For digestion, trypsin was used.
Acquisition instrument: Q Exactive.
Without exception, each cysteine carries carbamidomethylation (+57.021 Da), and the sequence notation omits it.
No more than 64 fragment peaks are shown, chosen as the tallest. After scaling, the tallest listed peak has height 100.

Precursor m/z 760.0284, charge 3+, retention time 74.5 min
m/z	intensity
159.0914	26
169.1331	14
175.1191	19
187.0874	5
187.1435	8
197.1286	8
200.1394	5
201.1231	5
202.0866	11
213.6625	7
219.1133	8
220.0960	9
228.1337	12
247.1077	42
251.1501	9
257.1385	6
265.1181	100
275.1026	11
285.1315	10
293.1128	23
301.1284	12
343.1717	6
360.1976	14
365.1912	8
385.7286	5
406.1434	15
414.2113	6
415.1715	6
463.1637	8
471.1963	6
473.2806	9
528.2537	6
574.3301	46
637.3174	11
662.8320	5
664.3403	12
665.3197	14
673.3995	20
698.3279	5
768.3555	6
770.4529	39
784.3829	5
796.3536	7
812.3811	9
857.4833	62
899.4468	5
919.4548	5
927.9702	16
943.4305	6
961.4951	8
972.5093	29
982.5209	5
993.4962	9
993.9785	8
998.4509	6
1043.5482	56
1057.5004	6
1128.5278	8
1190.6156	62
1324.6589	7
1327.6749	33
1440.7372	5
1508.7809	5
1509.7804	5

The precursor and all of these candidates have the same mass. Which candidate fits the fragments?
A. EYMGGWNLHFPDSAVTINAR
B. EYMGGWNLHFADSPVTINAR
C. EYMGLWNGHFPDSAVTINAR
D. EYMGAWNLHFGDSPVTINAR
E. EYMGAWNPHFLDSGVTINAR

(B)
For the b and y ions, the match counts are 14 for A, 16 for B, 13 for C, 13 for D and 9 for E.

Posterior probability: 99%
Fragment matches: 175.1191 y1, 360.1976 y3, 473.2806 y4, 574.3301 y5, 673.3995 y6, 770.4529 y7, 385.7286 y7²⁺, 857.4833 y8, 972.5093 y9, 1043.5482 y10, 1190.6156 y11, 1327.6749 y12, 664.3403 y12²⁺, 899.4468 y16²⁺, 927.9702 y17²⁺, 293.1128 b2, 343.1717 y3-NH3, 919.4548 y17-NH3²⁺, 275.1026 b2-H2O, 406.1434 b3-H2O, 463.1637 b4-H2O, 265.1181 a2, 169.1331 int(PV-CO), 197.1286 int(PV), 200.1394 int(NL-CO), 201.1231 int(VT), 219.1133 int(FA), 228.1337 int(NL), 251.1501 int(LH), 301.1284 int(WN), 365.1912 int(NLH), 414.2113 int(WNL), 415.1715 int(GGWN), 471.1963 int(HFAD), 159.0914 imm. W